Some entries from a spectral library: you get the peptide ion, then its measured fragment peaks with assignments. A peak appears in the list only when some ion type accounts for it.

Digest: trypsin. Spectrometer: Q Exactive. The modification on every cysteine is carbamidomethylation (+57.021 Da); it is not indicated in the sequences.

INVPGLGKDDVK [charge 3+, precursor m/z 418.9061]
129.102 81 y1-H2O
130.086 29 y1-NH3
147.113 51 y1
200.140 6 a2
211.108 16 b2-NH3
228.134 59 b2
228.170 5 y2-H2O
246.181 81 y2
268.165 6 internal-PGL
361.211 7 y3
387.718 5 y7++
416.175 8 internal-GKDD
416.235 5 y8++
453.281 7 internal-PGLGK
455.755 5 y9-H2O++
464.757 100 y9++
476.242 5 y4
562.801 7 y11-NH3++
661.349 38 y6
774.432 21 y7
831.457 45 y8
928.505 82 y9
Confidence: firm, 99%

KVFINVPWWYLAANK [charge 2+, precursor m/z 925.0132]
120.081 23 Imm-F
129.102 93 y1-H2O
130.086 8 y1-NH3
136.075 26 Imm-Y
147.113 10 y1
159.092 10 Imm-W
210.160 6 b2-H2O
228.169 7 b2
261.157 25 y2
284.141 10 internal-PW
332.192 13 y3
347.245 6 a3
357.228 7 b3-H2O
375.203 22 internal-FIN
403.229 28 y4
470.218 11 internal-PWW
474.268 10 internal-VFIN
516.315 22 y5
585.343 21 b5-NH3
633.279 29 internal-PWWY
673.435 22 a6
679.381 13 y6
701.433 32 b6
746.366 10 internal-PWWYL
817.405 25 internal-PWWYLA
865.443 12 y7
1148.590 100 y9
1333.719 8 b10
1621.822 8 y13
Confidence: firm, 99%

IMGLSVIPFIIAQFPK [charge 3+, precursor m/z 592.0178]
120.081 56 Imm-F
129.102 51 y1-H2O
147.113 35 y1
217.134 100 a2
227.176 11 internal-II
244.165 59 y2
245.129 80 b2
302.152 31 b3
313.188 17 internal-IAQ
358.213 20 internal-IPF
391.234 33 y3
460.257 12 internal-IAQF
590.331 56 y5
703.409 67 y6
816.493 53 y7
963.564 14 y8
964.564 16 y8 13C
1060.607 42 y9
Confidence: firm, 98%

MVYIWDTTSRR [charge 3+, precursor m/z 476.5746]
104.053 45 Imm-M
112.087 5 Imm-R-NH3
136.075 65 Imm-Y
159.091 29 Imm-W
175.118 34 y1
203.121 90 a2
231.116 16 b2
235.143 5 internal-VY-CO
249.159 36 internal-YI-CO
263.140 7 internal-VY
277.153 5 internal-YI
310.677 43 y5++
452.718 5 y7-NH3++
461.229 41 y7++
517.771 23 y8++
590.306 7 y9-H2O++
599.303 100 y9++
603.315 8 y5-NH3
620.346 7 y5
648.839 30 y10++
718.343 15 y6-NH3
735.379 6 y6
904.424 23 y7-NH3
921.443 7 y7
Confidence: firm, 99%